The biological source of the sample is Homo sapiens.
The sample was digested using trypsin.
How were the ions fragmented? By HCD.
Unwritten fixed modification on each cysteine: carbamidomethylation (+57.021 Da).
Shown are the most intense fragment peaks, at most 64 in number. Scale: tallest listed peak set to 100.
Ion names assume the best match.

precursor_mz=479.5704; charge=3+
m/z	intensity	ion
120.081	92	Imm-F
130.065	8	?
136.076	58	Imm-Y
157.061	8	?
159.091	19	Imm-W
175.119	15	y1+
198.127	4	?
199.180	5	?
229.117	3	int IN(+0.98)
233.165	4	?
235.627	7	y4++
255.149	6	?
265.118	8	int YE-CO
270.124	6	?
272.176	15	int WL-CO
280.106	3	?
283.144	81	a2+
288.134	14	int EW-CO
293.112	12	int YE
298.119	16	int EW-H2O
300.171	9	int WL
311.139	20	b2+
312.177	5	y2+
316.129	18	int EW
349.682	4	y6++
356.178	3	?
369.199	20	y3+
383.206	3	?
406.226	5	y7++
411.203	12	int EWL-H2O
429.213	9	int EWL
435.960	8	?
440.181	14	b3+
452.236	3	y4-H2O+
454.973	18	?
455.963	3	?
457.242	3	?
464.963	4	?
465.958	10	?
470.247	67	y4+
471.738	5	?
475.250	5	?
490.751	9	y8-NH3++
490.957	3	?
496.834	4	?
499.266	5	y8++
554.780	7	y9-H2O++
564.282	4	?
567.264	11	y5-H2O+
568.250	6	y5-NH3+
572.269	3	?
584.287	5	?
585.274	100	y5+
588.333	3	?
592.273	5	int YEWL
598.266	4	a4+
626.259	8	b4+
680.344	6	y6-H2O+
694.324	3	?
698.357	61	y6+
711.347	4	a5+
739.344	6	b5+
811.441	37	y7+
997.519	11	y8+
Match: FYEWLIN(+0.98)TGHR (secure, 99%)
Modified residues: deamidation on N7
Formula: C68H93N17O18
Precursor mass error: +0.6 ppm
Matched intensity: 86%
Cleavages seen: 9 of 10
From protein: TBCC domain-containing protein 1 (TBCCD1, Q9NVR7)
Organism: Homo sapiens